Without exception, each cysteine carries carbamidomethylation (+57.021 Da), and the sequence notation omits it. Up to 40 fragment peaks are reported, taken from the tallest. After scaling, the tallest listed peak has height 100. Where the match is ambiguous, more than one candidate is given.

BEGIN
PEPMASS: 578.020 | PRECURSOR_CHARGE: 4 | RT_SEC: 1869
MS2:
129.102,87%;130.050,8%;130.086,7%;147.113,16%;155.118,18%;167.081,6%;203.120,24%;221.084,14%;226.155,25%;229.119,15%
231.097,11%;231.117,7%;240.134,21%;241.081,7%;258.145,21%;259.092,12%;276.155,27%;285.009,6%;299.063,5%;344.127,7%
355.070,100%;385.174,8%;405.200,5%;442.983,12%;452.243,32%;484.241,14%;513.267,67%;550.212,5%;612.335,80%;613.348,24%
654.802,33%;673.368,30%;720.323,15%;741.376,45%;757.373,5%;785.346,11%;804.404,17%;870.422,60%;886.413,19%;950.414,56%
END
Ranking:
- KPTGEVEEMTEKPEM(ox)TAEEK | confident
PTMs: oxidation on M15; Formula: C95H157N23O39S2; Monoisotopic mass: 2308.0450 Da; Explained intensity: 64%; Source protein: Cilia- and flagella-associated protein 36 (CFAP36, Q96G28); Protein positions: 303-322; Order taken from the database: K1-P2, T3-E5, T10-K12, P13-A17
Matched peaks: y1 at 147.113, y2 at 276.155, y3 at 405.200, y8 at 950.414, y11++ at 654.802, y12++ at 720.323, b2 at 226.155, b5 at 513.267, b6 at 612.335, b7 at 741.376, b8 at 870.422, y1-H2O at 129.102, y1-NH3 at 130.086, y2-H2O at 258.145, y8-CH4SO at 886.413, int. EV at 229.119, int. TE at 231.097, int. EE-H2O at 241.081, int. EE at 259.092, int. PTGE at 385.174, int. EKPE at 484.241

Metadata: Source species: Homo sapiens. Method used for fragmentation: HCD.